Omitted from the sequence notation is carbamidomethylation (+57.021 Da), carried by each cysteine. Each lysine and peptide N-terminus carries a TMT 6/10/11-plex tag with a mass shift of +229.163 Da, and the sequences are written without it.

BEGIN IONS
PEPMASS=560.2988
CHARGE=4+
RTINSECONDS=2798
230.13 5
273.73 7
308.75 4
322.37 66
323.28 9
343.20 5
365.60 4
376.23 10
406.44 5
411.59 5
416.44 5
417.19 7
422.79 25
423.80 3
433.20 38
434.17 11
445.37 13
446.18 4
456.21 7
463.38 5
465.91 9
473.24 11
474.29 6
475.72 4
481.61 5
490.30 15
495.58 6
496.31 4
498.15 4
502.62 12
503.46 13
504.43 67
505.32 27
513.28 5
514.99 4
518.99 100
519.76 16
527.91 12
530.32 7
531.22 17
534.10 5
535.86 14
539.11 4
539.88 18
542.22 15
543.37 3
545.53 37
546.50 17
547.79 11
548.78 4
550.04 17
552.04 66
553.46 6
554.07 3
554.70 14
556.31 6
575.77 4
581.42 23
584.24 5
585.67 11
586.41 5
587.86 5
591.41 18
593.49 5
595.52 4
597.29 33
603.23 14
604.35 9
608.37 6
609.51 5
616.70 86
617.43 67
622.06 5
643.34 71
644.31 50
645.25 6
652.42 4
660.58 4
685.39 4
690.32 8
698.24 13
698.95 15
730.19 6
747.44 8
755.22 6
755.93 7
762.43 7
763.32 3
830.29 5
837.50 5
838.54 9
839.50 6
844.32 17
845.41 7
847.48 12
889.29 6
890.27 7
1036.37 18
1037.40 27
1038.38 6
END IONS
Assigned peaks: 376.23 (y1); 433.20 (y2); 434.17 (y2 M+1); 465.91 (y10³⁺); 539.88 (b8²⁺); 545.53 (b3); 616.70 (y9²⁺); 698.24 (y10²⁺); 844.32 (b6); 845.41 (b6 M+1)
Best hit: EDAANNYARGHYTIGK (confidence 0.99)
Mass error: +3.0 ppm; Backbone bonds with an ion: 6 of 15; Residues the ladder does not order: E1-A3, A4-N6, R9-I14

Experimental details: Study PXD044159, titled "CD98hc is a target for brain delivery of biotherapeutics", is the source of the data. The sample comes from Homo sapiens. The proteins underwent trypsin digestion. Spectra were acquired by CID fragmentation; the instrument was Orbitrap Fusion. Fragments were measured at unit resolution, so match them within 0.5 m/z.